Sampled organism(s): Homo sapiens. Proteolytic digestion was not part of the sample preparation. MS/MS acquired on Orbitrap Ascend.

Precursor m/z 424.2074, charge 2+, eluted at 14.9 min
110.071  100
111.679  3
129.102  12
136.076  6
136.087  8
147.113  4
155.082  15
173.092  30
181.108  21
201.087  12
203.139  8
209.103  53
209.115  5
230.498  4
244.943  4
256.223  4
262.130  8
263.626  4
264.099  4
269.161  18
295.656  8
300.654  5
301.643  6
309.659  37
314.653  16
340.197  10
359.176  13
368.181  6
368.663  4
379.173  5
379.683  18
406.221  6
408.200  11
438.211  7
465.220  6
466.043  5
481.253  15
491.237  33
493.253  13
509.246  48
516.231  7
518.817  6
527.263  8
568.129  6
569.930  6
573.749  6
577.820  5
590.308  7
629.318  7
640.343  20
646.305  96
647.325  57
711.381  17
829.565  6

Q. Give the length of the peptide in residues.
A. Residue count: 8.

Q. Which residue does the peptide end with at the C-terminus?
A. Leucine or isoleucine [L/I].

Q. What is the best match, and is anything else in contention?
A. AEGPSHHL (confidence 99%)

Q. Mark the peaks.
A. {"110.07": "immonium H", "173.09": "a2", "201.09": "b2", "269.16": "y2", "295.66": "y5++", "379.17": "int GPSH", "379.68": "y7-H2O++", "406.22": "y3", "493.25": "y4", "590.31": "y5", "629.32": "y6-H2O", "647.33": "y6"}

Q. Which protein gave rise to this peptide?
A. Coiled-coil domain-containing protein 88B (CCDC88B, A6NC98), residues 249 to 256.